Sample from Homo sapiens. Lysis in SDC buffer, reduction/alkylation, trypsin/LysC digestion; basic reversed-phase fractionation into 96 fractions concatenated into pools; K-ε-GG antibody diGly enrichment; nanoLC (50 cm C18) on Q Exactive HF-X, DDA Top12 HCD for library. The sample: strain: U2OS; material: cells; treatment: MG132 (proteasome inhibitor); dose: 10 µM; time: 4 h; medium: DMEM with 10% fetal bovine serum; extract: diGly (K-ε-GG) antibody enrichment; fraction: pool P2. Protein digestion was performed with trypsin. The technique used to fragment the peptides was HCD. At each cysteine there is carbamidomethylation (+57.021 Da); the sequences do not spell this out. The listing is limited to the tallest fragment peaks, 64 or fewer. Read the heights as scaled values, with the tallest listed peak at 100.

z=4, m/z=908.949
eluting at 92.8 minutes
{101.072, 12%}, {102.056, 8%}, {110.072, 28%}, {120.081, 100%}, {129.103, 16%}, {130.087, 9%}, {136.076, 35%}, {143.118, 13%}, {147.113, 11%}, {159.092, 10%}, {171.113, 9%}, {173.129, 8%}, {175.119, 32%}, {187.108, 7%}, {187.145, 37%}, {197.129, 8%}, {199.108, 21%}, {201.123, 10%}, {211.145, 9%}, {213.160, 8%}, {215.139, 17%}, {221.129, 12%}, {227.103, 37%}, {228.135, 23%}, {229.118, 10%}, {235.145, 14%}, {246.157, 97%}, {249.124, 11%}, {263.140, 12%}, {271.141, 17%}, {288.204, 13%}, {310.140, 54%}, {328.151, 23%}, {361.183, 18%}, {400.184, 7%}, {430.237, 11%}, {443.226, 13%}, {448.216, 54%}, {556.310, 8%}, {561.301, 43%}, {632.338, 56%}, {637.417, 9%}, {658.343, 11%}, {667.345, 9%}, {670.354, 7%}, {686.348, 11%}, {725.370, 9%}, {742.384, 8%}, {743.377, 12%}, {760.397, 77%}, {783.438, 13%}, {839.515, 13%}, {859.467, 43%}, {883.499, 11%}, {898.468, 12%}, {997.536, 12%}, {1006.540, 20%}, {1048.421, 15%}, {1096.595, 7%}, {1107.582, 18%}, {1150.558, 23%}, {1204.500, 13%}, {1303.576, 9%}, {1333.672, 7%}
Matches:
- AK[+114.0429]ELNIDVVGVSFHVGSGCTDPETFVQAISDAR (secure)
Mods: a diglycine remnant of ubiquitin on K2; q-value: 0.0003; Protein match: Ornithine decarboxylase (ODC1, P11926); Order not shown by the fragments: A1-E3, G10-D21, P22-E23
Peak labels: y1 175.119, y2 246.157, y3 361.183, y4 448.216, y5 561.301, y6 632.338, y7 760.397, y8 859.467, y8^2+ 430.237, y9 1006.540, y10 1107.582, y12 1333.672, y12^2+ 667.345, b3 443.226, b4 556.310, b5 670.354, b6 783.438, b7 898.468, b8 997.536, b9 1096.595, b21^2+ 1150.558, y7-H2O 742.384, y7-NH3 743.377, y12-H2O^2+ 658.343, internal-IS-CO 173.129, internal-VS 187.108, internal-PE-CO 199.108, internal-IS 201.123, internal-TF-CO 221.129, internal-PE 227.103, internal-LN 228.135, internal-ID 229.118, internal-TF 249.124, internal-PET-H2O 310.140, internal-PET 328.151, immonium Q 101.072, immonium E 102.056, immonium H 110.072, immonium F 120.081